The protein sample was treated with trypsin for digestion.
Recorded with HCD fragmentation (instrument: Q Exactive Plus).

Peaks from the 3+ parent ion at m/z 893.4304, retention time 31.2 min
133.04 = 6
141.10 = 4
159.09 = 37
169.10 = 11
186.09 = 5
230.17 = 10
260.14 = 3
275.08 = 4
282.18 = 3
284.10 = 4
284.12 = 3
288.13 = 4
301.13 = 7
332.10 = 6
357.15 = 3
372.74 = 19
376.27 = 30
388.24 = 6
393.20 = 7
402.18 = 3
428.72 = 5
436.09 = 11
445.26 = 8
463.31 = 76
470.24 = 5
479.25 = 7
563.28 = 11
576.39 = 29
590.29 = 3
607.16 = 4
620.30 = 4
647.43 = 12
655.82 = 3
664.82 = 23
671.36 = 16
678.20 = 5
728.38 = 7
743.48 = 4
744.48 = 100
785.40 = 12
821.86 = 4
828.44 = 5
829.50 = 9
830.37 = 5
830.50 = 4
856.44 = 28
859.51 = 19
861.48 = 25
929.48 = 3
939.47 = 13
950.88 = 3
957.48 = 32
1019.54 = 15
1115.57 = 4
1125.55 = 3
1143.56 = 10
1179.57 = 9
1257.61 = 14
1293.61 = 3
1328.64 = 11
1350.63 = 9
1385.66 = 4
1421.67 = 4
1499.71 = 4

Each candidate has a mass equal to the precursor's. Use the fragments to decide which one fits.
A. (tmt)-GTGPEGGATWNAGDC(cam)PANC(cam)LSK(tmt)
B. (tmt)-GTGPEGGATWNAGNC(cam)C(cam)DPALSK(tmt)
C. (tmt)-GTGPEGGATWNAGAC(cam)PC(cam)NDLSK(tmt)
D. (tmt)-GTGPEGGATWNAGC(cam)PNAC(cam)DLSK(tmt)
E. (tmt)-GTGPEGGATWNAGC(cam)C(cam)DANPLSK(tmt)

Answer: B
Matches (b and y ions) = 17 for A, 25 for B, 17 for C, 17 for D and 17 for E.

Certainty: very strong
Annotated peaks:
mz,ion
133.04,imm C(cam)
141.10,int(PA-CO)
159.09,imm W
169.10,int(PA)
186.09,int(NA)
230.17,cleaved tag
260.14,int(TW-CO)
275.08,int(NC(cam))
282.18,int(PAL)
284.12,int(GPE)
288.13,int(TW)
301.13,int(WN)
332.10,int(GNC(cam))
357.15,int(NAGN)
372.74,y5^2
376.27,y1
388.24,b2
402.18,int(TWN)
436.09,int(C(cam)C(cam)D)
445.26,b3
463.31,y2
576.39,y3
590.29,y8^2
647.43,y4
671.36,b5
728.38,b6
744.48,y5
785.40,b7
828.44,a8
856.44,b8
859.51,y6
929.48,a9
939.47,b9-H2O
957.48,b9
1019.54,y7
1115.57,a10
1125.55,b10-H2O
1143.56,b10
1179.57,y8
1257.61,b11
1293.61,y9
1328.64,b12
1350.63,y10
1385.66,b13
1421.67,y11
1499.71,b14